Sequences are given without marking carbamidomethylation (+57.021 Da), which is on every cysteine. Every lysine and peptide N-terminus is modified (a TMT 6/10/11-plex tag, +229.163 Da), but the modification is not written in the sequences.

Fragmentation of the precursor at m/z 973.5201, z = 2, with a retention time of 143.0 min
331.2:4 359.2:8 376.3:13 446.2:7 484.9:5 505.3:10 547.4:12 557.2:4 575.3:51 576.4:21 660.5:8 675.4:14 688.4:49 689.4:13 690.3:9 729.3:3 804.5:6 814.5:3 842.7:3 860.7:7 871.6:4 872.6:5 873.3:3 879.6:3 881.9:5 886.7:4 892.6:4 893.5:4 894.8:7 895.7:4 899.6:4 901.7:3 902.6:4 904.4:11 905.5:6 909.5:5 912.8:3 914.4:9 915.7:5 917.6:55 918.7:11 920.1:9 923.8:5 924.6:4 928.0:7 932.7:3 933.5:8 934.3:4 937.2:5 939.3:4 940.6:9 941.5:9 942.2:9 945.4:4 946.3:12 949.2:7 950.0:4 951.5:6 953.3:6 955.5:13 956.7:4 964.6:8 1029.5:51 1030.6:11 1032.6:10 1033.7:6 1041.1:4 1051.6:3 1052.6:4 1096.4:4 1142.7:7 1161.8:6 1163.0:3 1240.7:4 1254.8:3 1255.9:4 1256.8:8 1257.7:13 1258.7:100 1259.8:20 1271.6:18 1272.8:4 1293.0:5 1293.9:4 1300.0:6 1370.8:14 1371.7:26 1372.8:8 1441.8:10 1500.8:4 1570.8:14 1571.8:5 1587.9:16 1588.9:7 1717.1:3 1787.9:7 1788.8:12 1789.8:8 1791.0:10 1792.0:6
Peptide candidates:
* ESELPEDLEVAEK: confident
Modifications: only the fixed ones
Chemical formula: C79[13C]8H142N16[15N]2O31
Theoretical neutral mass: 1945.0297 Da
Intensity explained: 64%
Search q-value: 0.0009
Protein match: E3 ubiquitin-protein ligase UBR2 (Ubr2, Q6WKZ8)
Protein positions: 211-223
Observed mass: 1945.026 Da
Residues whose order the peaks leave open: none
Peaks accounted for: 331.2 a1; 359.2 b1; 376.3 y1; 446.2 b2; 505.3 y2; 547.4 a3; 575.3 b3; 576.4 y3; 660.5 a4; 675.4 y4; 688.4 b4; 689.4 b4 isotope; 804.5 y5; 899.6 y6-H2O; 914.4 b6; 917.6 y6; 918.7 y6 isotope; 964.6 prec-H2O 2+; 1029.5 b7; 1030.6 b7 isotope; 1032.6 y7; 1033.7 y7 isotope; 1142.7 b8; 1161.8 y8; 1240.7 y9-H2O; 1258.7 y9; 1259.8 y9 isotope; 1271.6 b9; 1272.8 b9 isotope; 1370.8 b10; 1371.7 y10; 1372.8 y10 isotope; 1441.8 b11; 1500.8 y11; 1570.8 b12; 1571.8 b12 isotope; 1587.9 y12; 1588.9 y12 isotope

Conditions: The sample analysed here came from Mus musculus. Digested with trypsin. Fragmentation was carried out by CID, with Orbitrap Fusion Lumos as the instrument. The fragment scans are low resolution (about ±0.5 m/z).